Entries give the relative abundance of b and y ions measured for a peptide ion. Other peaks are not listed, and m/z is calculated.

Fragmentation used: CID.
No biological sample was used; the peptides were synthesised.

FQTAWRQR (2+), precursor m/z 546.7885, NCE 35
	[175.119,54] y1
	[276.134,100] b2
	[303.178,57] y2
	[323.183,5] y4²⁺
	[358.701,46] y5²⁺
	[377.182,24] b3
	[409.225,49] y6²⁺
	[448.219,14] b4
	[459.279,24] y3
	[473.254,38] y7²⁺
	[634.298,5] b5
	[645.358,27] y4
	[716.395,22] y5
	[790.399,62] b6
	[817.443,43] y6
	[918.458,70] b7
	[945.501,14] y7

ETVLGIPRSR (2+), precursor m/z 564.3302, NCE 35
	[175.119,5] y1
	[231.098,5] b2
	[262.151,6] y2
	[314.698,5] y5²⁺
	[330.166,10] b3
	[343.209,10] y6²⁺
	[399.751,24] y7²⁺
	[418.252,1] y3
	[443.250,3] b4
	[449.285,22] y8²⁺
	[477.274,1] b9²⁺
	[500.271,100] b5
	[515.305,55] y4
	[613.356,3] b6
	[628.389,7] y5
	[685.410,39] y6
	[798.494,15] y7
	[866.509,5] b8
	[897.563,2] y8
	[953.541,9] b9

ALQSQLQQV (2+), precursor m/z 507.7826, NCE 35
	[185.128,22] b2
	[246.145,54] y2
	[313.187,27] b3
	[374.203,59] y3
	[400.219,22] b4
	[487.287,100] y4
	[528.278,83] b5
	[615.346,15] y5
	[641.362,90] b6
	[702.378,39] y6
	[769.420,100] b7
	[830.437,5] y7
	[897.479,54] b8

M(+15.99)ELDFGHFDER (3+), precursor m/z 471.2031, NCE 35
	[175.119,6] y1
	[277.085,12] b2
	[304.162,62] y2
	[352.162,13] y5²⁺
	[380.672,29] y6²⁺
	[390.169,13] b3
	[419.188,7] y3
	[423.676,12] b7²⁺
	[454.206,100] y7²⁺
	[497.210,3] b8²⁺
	[505.196,21] b4
	[511.720,75] y8²⁺
	[554.724,61] b9²⁺
	[566.257,17] y4
	[568.262,70] y9²⁺
	[619.245,5] b10²⁺
	[632.783,13] y10²⁺
	[652.265,1] b5
	[703.316,3] y5
	[709.286,1] b6
	[760.337,2] y6

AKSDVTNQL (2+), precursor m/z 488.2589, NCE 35
	[200.139,22] b2
	[260.160,19] y2
	[287.171,2] b3
	[301.661,3] b6²⁺
	[358.682,5] b7²⁺
	[374.203,38] y3
	[402.198,12] b4
	[422.712,88] b8²⁺
	[452.740,2] y8²⁺
	[475.251,100] y4
	[501.267,98] b5
	[574.320,10] y5
	[602.314,49] b6
	[689.346,3] y6
	[716.357,31] b7
	[776.378,38] y7
	[844.416,51] b8

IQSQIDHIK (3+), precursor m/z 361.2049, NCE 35
	[130.602,2] y2²⁺
	[147.113,4] y1
	[199.132,5] y3²⁺
	[242.150,24] b2
	[256.645,1] y4²⁺
	[260.197,3] y2
	[313.187,2] y5²⁺
	[329.182,4] b3
	[377.216,1] y6²⁺
	[397.256,5] y3
	[411.709,11] b7²⁺
	[420.732,100] y7²⁺
	[457.241,6] b4
	[468.251,7] b8²⁺
	[484.762,35] y8²⁺
	[512.283,14] y4
	[625.367,13] y5

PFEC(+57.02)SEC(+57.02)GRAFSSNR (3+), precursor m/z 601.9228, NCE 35
	[245.128,8] b2
	[374.171,5] b3
	[447.731,2] y8²⁺
	[463.226,3] y4
	[527.746,10] y9²⁺
	[534.202,2] b4
	[562.218,2] b9²⁺
	[592.267,16] y10²⁺
	[610.294,1] y5
	[635.783,15] y11²⁺
	[671.271,1] b11²⁺
	[681.331,2] y6
	[715.799,36] y12²⁺
	[750.276,2] b6
	[780.320,100] y13²⁺
	[853.854,47] y14²⁺

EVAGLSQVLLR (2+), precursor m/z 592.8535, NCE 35
	[175.119,6] y1
	[229.118,6] b2
	[288.203,31] y2
	[300.155,2] b3
	[357.177,2] b4
	[401.287,29] y3
	[414.769,1] y7²⁺
	[443.279,4] y8²⁺
	[470.261,20] b5
	[478.798,35] y9²⁺
	[500.355,16] y4
	[528.332,2] y10²⁺
	[557.293,3] b6
	[628.414,20] y5
	[685.352,4] b7
	[715.446,100] y6
	[784.420,6] b8
	[828.530,7] y7
	[885.552,19] y8
	[897.504,16] b9
	[956.589,27] y9
	[1010.588,10] b10